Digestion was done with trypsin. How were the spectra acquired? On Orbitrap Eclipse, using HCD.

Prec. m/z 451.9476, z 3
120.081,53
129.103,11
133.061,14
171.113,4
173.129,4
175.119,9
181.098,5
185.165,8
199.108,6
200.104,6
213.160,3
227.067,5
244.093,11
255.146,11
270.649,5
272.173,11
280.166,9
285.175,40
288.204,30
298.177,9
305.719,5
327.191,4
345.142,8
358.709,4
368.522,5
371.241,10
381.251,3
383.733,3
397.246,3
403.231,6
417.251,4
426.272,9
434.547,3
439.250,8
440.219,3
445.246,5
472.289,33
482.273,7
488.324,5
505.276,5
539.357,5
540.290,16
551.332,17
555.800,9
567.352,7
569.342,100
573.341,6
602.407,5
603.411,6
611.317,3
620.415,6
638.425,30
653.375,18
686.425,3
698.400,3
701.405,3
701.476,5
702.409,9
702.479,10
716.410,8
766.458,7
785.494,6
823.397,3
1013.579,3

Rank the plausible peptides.
VLKPTVFPTVPR, probability 0.99

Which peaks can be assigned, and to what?
ion	m/z
immonium F	120.081
PT-28 internal	171.113
y1	175.119
PT-18 internal	181.098
a2	185.165
PT internal	199.108
b2	213.160
y2-17	255.146
y2	272.173
PTV-18 internal	280.166
y5(2+)	285.175
PTV internal	298.177
y6(2+)	358.709
y3	371.241
KPTV internal	426.272
PTVF internal	445.246
y4	472.289
b5	539.357
y5-18	551.332
y5	569.342
b6-18	620.415
b6	638.425
y6-18	698.400
y6	716.410
b7	785.494
y9	1013.579
Probable second peptide in the scan: DQTDQILHDIR (3+), giving b2 244.093, y2 288.204, b3 345.142, y3 403.231, y4 540.290, y5 653.375, y6 766.458